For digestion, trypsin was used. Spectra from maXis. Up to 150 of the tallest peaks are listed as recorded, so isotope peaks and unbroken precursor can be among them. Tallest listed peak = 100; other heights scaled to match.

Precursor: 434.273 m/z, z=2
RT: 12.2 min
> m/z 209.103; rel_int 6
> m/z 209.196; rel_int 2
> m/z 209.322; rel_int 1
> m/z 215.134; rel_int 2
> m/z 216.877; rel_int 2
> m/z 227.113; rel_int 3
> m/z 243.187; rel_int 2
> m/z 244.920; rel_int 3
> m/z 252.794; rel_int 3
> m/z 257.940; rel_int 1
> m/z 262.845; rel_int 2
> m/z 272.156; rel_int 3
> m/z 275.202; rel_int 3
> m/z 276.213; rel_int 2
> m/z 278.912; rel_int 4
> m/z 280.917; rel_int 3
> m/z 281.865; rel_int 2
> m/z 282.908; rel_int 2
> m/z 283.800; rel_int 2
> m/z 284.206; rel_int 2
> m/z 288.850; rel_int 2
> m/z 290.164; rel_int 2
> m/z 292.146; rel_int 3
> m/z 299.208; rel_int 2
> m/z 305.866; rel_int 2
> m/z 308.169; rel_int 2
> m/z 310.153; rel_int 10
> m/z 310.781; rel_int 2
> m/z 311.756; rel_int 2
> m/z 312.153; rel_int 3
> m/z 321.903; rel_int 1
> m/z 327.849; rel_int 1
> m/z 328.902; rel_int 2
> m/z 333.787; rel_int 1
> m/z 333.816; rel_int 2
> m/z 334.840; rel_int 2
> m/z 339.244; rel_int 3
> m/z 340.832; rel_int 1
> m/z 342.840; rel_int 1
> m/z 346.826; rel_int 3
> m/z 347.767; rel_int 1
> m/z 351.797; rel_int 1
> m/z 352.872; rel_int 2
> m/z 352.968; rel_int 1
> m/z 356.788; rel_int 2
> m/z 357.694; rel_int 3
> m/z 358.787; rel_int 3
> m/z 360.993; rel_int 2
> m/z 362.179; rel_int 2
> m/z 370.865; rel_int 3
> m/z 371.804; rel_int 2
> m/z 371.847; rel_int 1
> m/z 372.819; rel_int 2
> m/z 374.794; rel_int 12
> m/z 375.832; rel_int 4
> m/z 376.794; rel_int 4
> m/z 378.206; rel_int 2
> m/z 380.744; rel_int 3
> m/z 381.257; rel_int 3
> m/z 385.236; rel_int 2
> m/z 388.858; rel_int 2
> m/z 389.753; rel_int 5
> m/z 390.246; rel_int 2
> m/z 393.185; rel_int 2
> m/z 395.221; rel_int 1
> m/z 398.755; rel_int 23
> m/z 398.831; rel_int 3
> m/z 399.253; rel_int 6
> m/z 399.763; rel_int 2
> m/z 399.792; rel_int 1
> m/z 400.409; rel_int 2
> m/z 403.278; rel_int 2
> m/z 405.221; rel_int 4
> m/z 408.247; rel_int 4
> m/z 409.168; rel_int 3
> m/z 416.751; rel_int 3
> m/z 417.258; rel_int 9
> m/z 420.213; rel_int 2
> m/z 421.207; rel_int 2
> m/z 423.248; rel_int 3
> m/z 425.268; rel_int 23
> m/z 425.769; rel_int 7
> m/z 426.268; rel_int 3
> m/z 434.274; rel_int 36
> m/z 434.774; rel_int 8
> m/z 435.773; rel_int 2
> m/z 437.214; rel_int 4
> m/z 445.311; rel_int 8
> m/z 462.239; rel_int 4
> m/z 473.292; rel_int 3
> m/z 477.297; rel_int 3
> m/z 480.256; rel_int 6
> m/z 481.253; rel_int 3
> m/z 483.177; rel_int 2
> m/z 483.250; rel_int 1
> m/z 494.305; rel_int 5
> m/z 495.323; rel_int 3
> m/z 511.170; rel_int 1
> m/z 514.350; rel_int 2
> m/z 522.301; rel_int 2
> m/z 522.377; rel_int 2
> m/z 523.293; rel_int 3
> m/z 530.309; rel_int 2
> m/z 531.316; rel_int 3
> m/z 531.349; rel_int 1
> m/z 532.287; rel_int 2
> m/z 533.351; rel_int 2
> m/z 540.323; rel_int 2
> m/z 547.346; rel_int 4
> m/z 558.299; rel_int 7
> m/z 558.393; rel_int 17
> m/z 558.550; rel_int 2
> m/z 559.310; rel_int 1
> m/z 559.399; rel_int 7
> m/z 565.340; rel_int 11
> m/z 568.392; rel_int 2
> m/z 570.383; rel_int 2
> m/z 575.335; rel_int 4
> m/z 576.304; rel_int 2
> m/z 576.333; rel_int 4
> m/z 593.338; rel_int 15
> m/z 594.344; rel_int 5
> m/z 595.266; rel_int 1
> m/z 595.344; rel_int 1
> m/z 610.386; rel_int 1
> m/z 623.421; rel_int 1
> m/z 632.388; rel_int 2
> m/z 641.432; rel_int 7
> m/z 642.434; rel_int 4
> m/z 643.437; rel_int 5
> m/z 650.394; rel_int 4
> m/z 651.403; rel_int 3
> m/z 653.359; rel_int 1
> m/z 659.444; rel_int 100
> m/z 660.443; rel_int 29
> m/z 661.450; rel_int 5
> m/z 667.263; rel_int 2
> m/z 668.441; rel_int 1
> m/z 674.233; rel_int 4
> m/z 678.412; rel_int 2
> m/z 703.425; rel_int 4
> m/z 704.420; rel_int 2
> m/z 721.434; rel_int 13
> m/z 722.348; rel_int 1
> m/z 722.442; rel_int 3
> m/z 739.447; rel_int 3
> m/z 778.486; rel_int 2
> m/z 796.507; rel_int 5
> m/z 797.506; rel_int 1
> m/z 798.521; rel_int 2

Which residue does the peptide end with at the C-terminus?
K, lysine.

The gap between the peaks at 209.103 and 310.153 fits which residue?
Taking the difference yields 101.050, in agreement with threonine (T), residue mass 101.048.

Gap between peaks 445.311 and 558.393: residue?
Gap of 113.082 observed, consistent with residue mass 113.084 for leucine or isoleucine (L/I).

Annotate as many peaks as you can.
[(659.44, "y6"), (434.27, "p^2"), (660.44, "y6+i"), (398.76, "y7^2"), (425.27, "p-18^2"), (558.39, "y5"), (593.34, "b6"), (721.43, "b7"), (310.15, "b3"), (445.31, "y4"), (434.77, "p^2+i"), (425.77, "p-18^2+i"), (641.43, "y6-18"), (559.40, "y5+i"), (399.25, "y7^2+i"), (209.10, "b2"), (480.26, "b5"), (389.75, "y7-18^2"), (661.45, "y6+2i"), (796.51, "y7"), (594.34, "b6+i"), (703.43, "b7-18"), (642.43, "y6-18+i"), (575.34, "b6-18"), (405.22, "b4-18"), (462.24, "b5-18"), (722.44, "b7+i"), (426.27, "p-18^2+2i"), (299.21, "internal GLK"), (778.49, "y7-18"), (390.25, "y7-17^2"), (797.51, "y7+i"), (595.34, "b6+2i")]

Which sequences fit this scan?
AHTLGLKK
Posterior probability: 99%
Competing matches: nothing close

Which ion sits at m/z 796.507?
At m/z 796.507: y7, corresponding to the last 7 residues (HTLGLKK), charge 1+.

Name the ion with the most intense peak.
You are looking at y6 at m/z 659.444, which corresponds to the last 6 residues (TLGLKK), charge 1+.

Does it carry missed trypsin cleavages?
Total missed: 1 (after K7).